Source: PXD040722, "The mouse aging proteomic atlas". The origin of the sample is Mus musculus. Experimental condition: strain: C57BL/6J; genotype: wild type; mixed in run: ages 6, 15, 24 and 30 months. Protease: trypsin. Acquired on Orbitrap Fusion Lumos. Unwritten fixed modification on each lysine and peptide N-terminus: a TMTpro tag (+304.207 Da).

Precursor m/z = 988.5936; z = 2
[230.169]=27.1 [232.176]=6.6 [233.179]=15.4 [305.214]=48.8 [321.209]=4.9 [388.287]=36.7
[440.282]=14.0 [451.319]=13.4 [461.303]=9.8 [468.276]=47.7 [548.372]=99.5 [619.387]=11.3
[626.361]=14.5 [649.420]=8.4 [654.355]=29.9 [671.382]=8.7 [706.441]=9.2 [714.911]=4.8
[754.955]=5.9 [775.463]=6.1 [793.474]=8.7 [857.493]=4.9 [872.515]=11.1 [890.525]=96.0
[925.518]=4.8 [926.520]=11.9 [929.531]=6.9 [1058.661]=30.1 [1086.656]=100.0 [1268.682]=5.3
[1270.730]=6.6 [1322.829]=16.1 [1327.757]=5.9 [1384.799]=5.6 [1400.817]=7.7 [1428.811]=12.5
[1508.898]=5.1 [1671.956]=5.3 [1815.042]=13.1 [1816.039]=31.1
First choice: YWKPSGTPK
Assignment confidence: very strong, 99%
Chemical formula: C75[13C]21H149N15[15N]6O22
Calculated monoisotopic mass: 1975.1713 Da
Precursor error: +0.7 ppm
Bond coverage: 8 of 8
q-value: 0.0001
Taxon: Mus musculus
Order taken from the database: none
Annotated peaks:
[230.169]=27.1[n/a] [232.176]=6.6[n/a] [233.179]=15.4[n/a] [305.214]=48.8[whole tag] [321.209]=4.9[n/a] [388.287]=36.7[n/a]
[440.282]=14.0[a1] [451.319]=13.4[y1] [461.303]=9.8[n/a] [468.276]=47.7[b1] [548.372]=99.5[y2] [619.387]=11.3[int(WK)]
[626.361]=14.5[a2] [649.420]=8.4[y3] [654.355]=29.9[b2] [671.382]=8.7[n/a] [706.441]=9.2[y4] [714.911]=4.8[b7(2+)]
[754.955]=5.9[y8(2+)] [775.463]=6.1[y5-18] [793.474]=8.7[y5] [857.493]=4.9[n/a] [872.515]=11.1[y6-18] [890.525]=96.0[y6]
[925.518]=4.8[n/a] [926.520]=11.9[n/a] [929.531]=6.9[n/a] [1058.661]=30.1[a3] [1086.656]=100.0[b3] [1268.682]=5.3[n/a]
[1270.730]=6.6[b5] [1322.829]=16.1[y7] [1327.757]=5.9[b6] [1384.799]=5.6[n/a] [1400.817]=7.7[a7] [1428.811]=12.5[b7]
[1508.898]=5.1[y8] [1671.956]=5.3[n/a] [1815.042]=13.1[n/a] [1816.039]=31.1[n/a]